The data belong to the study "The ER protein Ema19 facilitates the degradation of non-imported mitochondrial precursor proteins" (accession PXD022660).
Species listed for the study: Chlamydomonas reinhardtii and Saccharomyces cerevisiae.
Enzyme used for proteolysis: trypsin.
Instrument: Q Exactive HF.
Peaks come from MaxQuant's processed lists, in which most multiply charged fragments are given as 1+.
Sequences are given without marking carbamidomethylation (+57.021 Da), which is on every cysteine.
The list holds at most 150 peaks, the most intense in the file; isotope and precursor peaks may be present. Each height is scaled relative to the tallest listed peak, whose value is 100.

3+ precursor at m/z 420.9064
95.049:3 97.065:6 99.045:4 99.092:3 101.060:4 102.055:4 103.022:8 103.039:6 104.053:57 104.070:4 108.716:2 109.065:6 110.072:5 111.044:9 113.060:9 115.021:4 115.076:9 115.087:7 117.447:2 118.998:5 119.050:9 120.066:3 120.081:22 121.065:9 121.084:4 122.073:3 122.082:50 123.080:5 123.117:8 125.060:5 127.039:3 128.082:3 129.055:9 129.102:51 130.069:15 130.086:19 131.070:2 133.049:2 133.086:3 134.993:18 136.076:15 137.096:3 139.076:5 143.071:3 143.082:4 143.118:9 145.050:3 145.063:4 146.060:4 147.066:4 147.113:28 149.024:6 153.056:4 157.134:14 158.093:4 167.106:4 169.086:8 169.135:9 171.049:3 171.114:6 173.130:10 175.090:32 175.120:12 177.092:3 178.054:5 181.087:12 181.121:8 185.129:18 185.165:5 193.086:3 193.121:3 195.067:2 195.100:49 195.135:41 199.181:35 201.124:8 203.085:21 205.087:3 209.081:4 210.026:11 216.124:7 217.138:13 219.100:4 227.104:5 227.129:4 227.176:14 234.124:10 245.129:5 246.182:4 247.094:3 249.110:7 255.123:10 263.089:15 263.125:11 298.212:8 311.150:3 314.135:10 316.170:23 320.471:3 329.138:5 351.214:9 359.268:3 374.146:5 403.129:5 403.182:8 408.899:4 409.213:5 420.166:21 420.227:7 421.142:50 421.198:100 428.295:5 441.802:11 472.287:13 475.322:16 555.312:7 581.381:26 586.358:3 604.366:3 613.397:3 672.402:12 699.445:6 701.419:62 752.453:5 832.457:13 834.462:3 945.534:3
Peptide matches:
  MALLMPESLKK, firm, 99%
Molecular formula: C56H101N13O15S2 | Precursor mass error: -0.6 ppm | Matched intensity: 26% | Source protein: Protein MSN5 (MSN5, P52918) | Organism: Saccharomyces cerevisiae | Observed mass: 1259.697 Da | Stretches of unproven order: M1-A2, S8-K10
Ion assignments: y1 at 147.11 | y4 at 475.32 | y5 at 604.37 | y6 at 701.42 | y6(2+) at 351.21 | y7 at 832.46 | y8 at 945.53 | b2 at 203.09 | b3 at 316.17 | y1-H2O at 129.10 | y1-NH3 at 130.09 | y5-H2O at 586.36 | a2 at 175.09 | int ALL at 298.21 | int PES at 314.14 | int PESLK at 555.31 | imm. E at 102.06 | imm. M at 104.05